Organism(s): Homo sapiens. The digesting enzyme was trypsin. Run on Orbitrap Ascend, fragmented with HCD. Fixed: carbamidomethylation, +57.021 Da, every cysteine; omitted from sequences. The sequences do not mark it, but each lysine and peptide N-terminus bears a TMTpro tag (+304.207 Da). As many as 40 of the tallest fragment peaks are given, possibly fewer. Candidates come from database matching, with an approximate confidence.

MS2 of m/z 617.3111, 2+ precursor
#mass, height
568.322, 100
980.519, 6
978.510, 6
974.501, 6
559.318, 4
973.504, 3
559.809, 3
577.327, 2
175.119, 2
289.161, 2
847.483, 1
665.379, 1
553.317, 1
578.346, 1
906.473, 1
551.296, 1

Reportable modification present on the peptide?
Yes, the peptide carries phosphorylation on S6.

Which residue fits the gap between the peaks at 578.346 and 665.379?
The gap amounts to 87.033; the matching residue is serine (S) at residue mass 87.032.

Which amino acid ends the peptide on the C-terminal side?
R, arginine.

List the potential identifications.
SVSSLS(+79.97)NR (confidence 0.95)

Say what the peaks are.
175.119	y1
289.161	y2
578.346	b3
665.379	b4
847.483	b6-H3PO4
568.322	precursor-H3PO4²⁺